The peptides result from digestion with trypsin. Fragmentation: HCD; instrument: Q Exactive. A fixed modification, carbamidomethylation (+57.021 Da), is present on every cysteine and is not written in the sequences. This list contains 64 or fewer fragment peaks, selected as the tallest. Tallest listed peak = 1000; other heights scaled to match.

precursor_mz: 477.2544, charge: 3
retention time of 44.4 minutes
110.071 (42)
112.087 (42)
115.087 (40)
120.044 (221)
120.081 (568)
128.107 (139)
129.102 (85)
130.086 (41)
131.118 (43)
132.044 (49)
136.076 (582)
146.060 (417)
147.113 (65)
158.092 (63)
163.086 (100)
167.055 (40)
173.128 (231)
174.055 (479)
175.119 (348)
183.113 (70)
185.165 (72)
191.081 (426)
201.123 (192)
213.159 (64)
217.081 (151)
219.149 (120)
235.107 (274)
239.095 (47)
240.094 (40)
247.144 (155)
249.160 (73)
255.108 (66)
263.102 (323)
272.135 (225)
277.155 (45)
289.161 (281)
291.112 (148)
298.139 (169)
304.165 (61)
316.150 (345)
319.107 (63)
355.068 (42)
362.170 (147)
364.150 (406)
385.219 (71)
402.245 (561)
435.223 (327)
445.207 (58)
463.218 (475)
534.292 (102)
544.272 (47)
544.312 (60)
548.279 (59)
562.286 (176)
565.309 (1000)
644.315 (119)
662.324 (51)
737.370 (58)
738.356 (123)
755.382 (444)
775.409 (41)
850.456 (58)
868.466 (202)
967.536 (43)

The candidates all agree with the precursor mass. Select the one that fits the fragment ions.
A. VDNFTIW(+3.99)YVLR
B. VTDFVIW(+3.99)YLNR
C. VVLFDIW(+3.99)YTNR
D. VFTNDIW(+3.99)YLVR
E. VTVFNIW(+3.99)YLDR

B. The b and y ions that match come to 1 for A, 11 for B, 2 for C, 2 for D and 3 for E.

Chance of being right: 90%
Fragment assignments:
mz,ion
112.09,immonium R-NH3
120.08,immonium F
136.08,immonium Y
158.09,y1-NH3+
173.13,a2+
175.12,y1+
183.11,b2-H2O+
185.17,VI-CO internal
201.12,b2+
213.16,VI internal
217.08,TD internal
219.15,FV-CO internal
235.11,DF-CO internal
247.14,FV internal
249.16,YL-CO internal
263.10,DF internal
272.14,y2-NH3+
277.16,YL internal
289.16,y2+
298.14,b3-H2O+
304.17,IW(+3.99) internal
316.15,b3+
362.17,DFV internal
364.15,TDF internal
385.22,y3-NH3+
402.25,y3+
435.22,a4+
445.21,b4-H2O+
463.22,b4+
534.29,a5+
544.27,b5-H2O+
548.28,y4-NH3+
562.29,b5+
565.31,y4+
738.36,y5-NH3+
755.38,y5+
868.47,y6+
967.54,y7+